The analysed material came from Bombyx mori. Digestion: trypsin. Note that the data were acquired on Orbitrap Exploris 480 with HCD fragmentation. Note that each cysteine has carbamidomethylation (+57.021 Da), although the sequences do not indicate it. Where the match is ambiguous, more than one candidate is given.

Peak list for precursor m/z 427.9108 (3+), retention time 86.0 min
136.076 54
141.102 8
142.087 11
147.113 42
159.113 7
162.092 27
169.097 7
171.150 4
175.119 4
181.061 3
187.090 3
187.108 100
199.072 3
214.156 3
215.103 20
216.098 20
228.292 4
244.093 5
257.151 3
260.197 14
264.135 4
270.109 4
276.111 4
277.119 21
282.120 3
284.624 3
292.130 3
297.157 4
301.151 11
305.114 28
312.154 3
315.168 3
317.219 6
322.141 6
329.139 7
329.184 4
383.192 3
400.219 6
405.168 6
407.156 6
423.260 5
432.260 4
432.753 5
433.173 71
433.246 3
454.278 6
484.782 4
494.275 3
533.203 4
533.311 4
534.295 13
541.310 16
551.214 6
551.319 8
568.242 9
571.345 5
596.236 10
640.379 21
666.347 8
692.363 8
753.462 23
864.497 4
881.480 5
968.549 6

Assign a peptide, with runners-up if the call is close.
DVVSQLVSHGIK 99%

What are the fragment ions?
y1 = 147.113 | y2 = 260.197 | y3 = 317.219 | y3++ = 159.113 | y4 = 454.278 | y5 = 541.310 | y6 = 640.379 | y7 = 753.462 | y9 = 968.549 | y9++ = 484.782 | b2 = 215.103 | y8-NH3 = 864.497 | y8-H2O++ = 432.260 | y8-NH3++ = 432.753 | b4-H2O = 383.192 | a2 = 187.108 | internal SHG = 282.120 | internal VSQ-H2O = 297.157 | internal VSQ = 315.168 | internal SQL = 329.184

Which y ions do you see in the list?
y1, y2, y3, y4, y5, y6, y7 and y9.

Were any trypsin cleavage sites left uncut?
No site was missed.

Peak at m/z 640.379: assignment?
The peak at m/z 640.379 comes from y6, that is, the last 6 residues (VSHGIK), charge 1+.